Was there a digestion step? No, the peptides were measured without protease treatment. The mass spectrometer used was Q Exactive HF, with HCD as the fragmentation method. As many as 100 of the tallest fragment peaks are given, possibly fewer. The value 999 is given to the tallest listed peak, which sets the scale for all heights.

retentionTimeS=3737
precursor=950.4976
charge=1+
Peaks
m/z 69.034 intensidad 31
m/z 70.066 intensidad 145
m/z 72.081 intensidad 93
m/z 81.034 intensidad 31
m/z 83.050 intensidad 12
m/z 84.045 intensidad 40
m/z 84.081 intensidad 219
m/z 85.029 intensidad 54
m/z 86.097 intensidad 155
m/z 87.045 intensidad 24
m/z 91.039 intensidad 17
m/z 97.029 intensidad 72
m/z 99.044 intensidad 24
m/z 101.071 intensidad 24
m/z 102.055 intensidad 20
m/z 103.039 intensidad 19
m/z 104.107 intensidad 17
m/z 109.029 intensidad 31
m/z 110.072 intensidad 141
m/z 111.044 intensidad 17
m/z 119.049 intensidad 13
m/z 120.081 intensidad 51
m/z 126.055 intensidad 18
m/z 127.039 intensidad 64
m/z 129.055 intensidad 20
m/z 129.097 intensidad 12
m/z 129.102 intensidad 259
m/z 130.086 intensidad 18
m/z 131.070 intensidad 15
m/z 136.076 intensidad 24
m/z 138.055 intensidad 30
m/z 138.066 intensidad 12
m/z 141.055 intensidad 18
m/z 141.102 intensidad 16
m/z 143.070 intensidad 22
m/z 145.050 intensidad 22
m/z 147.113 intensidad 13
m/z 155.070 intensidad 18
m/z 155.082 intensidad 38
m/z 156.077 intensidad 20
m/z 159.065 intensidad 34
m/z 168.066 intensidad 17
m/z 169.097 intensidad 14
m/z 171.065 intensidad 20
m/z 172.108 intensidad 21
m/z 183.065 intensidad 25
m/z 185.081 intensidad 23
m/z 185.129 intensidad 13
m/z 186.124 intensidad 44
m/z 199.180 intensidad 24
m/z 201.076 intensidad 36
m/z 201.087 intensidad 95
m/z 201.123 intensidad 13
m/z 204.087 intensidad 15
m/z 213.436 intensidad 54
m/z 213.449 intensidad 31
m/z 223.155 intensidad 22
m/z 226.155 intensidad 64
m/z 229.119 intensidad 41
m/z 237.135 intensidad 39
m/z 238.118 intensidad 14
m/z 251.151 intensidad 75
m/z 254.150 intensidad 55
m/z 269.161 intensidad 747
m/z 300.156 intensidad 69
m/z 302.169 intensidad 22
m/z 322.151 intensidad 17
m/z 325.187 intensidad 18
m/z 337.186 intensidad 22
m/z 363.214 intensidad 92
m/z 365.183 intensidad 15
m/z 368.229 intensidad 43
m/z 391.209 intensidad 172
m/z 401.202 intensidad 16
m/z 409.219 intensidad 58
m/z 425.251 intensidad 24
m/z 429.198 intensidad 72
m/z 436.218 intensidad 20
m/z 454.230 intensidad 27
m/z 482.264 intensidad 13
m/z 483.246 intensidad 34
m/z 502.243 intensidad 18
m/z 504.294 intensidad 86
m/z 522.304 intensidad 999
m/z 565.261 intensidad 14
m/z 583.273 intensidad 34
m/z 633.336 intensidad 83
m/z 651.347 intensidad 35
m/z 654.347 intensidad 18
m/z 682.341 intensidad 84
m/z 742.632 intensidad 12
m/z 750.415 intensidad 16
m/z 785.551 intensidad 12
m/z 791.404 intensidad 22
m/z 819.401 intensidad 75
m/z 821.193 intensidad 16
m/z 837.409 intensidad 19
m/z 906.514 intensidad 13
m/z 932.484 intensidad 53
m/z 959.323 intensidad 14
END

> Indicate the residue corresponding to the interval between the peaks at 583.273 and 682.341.
With a residue mass of 99.068, valine (V) matches the gap of 99.068.

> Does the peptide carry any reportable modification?
No, none to report.

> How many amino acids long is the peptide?
9 residues long.

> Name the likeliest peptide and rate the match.
AEVEPGVHL
P(correct): 99%

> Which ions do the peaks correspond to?
70.07 -> Imm-P, 72.08 -> Imm-V, 84.05 -> Imm-E-H2O, 86.10 -> Imm-L/I, 102.06 -> Imm-E, 110.07 -> Imm-H, 155.08 -> int(PG), 201.09 -> b2, 201.12 -> int(EV-CO), 229.12 -> int(EV), 237.14 -> int(VH), 251.15 -> y2-H2O, 254.15 -> int(PGV), 269.16 -> y2, 300.16 -> b3, 368.23 -> y3, 391.21 -> int(PGVH), 401.20 -> a4, 425.25 -> y4, 429.20 -> b4, 522.30 -> y5, 565.26 -> b6-H2O, 583.27 -> b6, 633.34 -> y6-H2O, 651.35 -> y6, 654.35 -> a7, 682.34 -> b7, 750.42 -> y7, 791.40 -> a8, 819.40 -> b8, 932.48 -> precursor-H2O

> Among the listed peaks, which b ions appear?
b2, b3, b4, b6, b7 and b8.

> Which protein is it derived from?
Phosphatidylinositol 4-phosphate 5-kinase type-1 alpha (PIP5K1A, Q99755), residues 499 to 507; number of other genes with the same peptide: 1.

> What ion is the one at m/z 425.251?
The peak at m/z 425.251 is the ion y4, which here means the last 4 residues (GVHL), charge 1+.

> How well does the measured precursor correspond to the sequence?
m/z (calc) = 950.4942; error = +3.6 ppm.